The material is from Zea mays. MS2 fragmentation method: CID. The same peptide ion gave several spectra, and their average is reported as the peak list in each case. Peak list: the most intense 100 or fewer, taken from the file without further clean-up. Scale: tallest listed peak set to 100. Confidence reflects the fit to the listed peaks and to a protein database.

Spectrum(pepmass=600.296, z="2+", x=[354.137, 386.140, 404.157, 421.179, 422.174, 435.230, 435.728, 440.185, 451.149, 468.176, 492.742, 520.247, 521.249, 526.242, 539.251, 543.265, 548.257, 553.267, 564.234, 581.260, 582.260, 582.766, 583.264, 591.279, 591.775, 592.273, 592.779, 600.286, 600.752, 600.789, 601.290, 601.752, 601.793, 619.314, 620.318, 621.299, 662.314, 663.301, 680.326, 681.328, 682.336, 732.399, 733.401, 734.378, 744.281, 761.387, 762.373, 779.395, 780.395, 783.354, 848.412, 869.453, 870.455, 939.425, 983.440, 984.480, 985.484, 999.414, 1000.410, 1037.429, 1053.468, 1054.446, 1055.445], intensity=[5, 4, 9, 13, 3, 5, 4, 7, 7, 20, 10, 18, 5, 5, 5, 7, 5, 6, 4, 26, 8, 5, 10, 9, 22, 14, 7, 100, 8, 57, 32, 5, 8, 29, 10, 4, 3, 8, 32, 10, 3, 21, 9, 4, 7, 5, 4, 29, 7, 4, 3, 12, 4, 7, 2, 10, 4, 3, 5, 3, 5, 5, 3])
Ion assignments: internal TDH (354.137) | y3-NH3 (404.157) | y3 (421.179) | y7++ (435.230) | y7++ isotope (435.728) | a4 (440.185) | b4-NH3 (451.149) | b4 (468.176) | y8++ (492.742) | y4 (520.247) | y4 isotope (521.249) | y9++ (543.265) | a5 (553.267) | b5-NH3 (564.234) | b5 (581.260) | b5 isotope (582.260) | precursor-H2O++ (591.279) | precursor-NH3++ (591.775) | precursor-NH3++ isotope (592.273) | precursor-NH3++ 2nd isotope (592.779) | precursor++ (600.286) | precursor++ isotope (600.789) | precursor++ 2nd isotope (601.290) | precursor++ 3rd isotope (601.793) | y5 (619.314) | y5 isotope (620.318) | b6-H2O (662.314) | b6-NH3 (663.301) | b6 (680.326) | b6 isotope (681.328) | b6 2nd isotope (682.336) | y6 (732.399) | y6 isotope (733.401) | b7-H2O (761.387) | b7-NH3 (762.373) | b7 (779.395) | b7 isotope (780.395) | y7 (869.453) | y7 isotope (870.455) | b8 (939.425) | y8 (984.480) | y8 isotope (985.484) | b9 (1053.468)
Proposed peptide: NTDHIVVC[Carbamidomethyl]NK, very strong, 99%
Modifications: carbamidomethylation on C8; Calculated monoisotopic mass: 1198.5765 Da; Cleavages seen: 9 of 9